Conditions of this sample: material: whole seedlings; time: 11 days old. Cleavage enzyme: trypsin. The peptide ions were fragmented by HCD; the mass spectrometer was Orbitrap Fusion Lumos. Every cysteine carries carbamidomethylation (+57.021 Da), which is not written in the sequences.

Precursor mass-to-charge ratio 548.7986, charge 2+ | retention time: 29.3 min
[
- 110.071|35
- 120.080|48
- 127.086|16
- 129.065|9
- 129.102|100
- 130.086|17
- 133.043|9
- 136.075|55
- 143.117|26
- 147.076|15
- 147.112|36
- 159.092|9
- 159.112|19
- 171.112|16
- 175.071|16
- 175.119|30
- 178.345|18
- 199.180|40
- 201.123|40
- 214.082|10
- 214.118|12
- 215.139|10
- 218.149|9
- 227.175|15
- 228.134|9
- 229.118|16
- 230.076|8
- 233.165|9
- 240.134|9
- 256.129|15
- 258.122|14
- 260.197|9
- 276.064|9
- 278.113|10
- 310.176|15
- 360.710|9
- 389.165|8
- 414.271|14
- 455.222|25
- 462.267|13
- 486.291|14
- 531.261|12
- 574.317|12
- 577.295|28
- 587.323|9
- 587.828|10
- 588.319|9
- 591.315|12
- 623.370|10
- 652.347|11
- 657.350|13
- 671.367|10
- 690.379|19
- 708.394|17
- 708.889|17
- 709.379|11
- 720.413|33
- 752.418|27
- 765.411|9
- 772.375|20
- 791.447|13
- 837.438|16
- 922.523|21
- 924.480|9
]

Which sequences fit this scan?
{"SSGIETVIYK": "high"}

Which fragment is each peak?
y1 = 147.112, y2 = 310.176, y5 = 623.370, y6 = 752.418, y8 = 922.523, b2 = 175.071, y1-H2O = 129.102, y1-NH3 = 130.086, b3-H2O = 214.082, a2 = 147.076, imm Y = 136.075

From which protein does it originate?
Uncharacterized protein (At4g37090, A0A5S9XZC8), residues 125 to 134; the same sequence is also encoded elsewhere (other genes: 3).

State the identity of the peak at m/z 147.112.
m/z 147.112 corresponds to y1, i.e. the last residue (K), charge 1+.

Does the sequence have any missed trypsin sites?
None.